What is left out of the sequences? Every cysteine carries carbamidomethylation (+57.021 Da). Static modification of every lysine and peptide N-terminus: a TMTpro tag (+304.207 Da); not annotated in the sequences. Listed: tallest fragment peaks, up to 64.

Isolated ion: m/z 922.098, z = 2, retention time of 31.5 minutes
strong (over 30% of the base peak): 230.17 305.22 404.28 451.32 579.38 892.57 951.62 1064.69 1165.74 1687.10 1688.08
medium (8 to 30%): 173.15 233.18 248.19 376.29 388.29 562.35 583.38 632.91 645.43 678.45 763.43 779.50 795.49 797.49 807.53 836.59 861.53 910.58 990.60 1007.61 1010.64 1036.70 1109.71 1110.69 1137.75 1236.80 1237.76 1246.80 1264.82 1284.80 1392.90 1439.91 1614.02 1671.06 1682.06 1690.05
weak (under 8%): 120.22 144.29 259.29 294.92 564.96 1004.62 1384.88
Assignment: VKDLTVQK
Match confidence: 0.99
Formula: C65[13C]21H150N14[15N]6O22; Calculated monoisotopic mass: 1842.1760 Da; Intensity explained: 54%; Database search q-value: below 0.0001; Source protein: Aspartate--tRNA ligase, cytoplasmic (Dars1, Q922B2); Position in protein: 48-55; Observed mass: 1842.181 Da; Order not shown by the fragments: none
Fragment ions: b(3) 951.62, y(1) 451.32, whole tag 305.22, b(5) 1165.74, b(1) 404.28, y(5) 892.57, y(2) 579.38, b(4) 1064.69, b(2) 836.59, b(6) 1264.82, y(3) 678.45, y(4) 779.50, a(1) 376.29, y(6) 1007.61, y(7) 1439.91, a(4) 1036.70, b(6)-H2O 1246.80, y(2)-NH3 562.35, a(5) 1137.75, b(6)²⁺ 632.91, b(5)²⁺ 583.38, y(6)-NH3 990.60

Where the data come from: This one is from Mus musculus. Digestion was done with trypsin. Instrument for these spectra: Orbitrap Fusion Lumos.